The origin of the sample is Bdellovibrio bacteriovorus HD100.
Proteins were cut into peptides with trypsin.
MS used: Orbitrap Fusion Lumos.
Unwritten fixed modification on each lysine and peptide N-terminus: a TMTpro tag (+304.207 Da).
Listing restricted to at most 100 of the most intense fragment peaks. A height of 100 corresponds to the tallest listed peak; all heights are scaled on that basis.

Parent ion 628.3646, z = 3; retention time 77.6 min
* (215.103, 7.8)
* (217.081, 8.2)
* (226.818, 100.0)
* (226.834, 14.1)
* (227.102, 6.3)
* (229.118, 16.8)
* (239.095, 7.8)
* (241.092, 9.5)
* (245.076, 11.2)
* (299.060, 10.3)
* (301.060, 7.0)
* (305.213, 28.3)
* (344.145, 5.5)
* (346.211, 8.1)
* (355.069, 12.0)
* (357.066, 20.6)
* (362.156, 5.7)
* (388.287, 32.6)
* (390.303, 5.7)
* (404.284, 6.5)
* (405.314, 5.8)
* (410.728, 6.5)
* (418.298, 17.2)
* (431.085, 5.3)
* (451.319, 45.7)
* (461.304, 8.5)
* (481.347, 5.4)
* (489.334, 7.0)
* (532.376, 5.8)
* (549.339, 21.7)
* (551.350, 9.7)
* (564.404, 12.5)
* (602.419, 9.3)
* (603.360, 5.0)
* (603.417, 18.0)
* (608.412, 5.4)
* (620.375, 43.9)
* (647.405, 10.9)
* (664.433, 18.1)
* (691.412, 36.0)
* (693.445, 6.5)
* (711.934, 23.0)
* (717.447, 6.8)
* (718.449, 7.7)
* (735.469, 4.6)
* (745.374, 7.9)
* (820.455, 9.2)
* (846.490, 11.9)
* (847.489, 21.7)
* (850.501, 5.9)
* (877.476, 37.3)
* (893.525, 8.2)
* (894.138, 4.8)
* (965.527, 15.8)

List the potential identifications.
IMAAEGIKVDEV (firm, 99%)

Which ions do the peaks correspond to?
{"y2-18": 229.118, "tag ion": 305.213, "y3-18": 344.145, "y3": 362.156, "a1": 390.303, "b1": 418.298, "b2": 549.339, "internal-GIK": 603.417, "b3": 620.375, "internal-KVD": 647.405, "b4": 691.412, "b8^2+": 711.934, "b5": 820.455, "b6": 877.476, "y5": 893.525}
Likely interfering peptide: VFLADDPEEIK (3+), giving y1 451.319, b2 551.350, y2 564.404, b3 664.433, y3 693.445, b4 735.469, b5 850.501, b6 965.527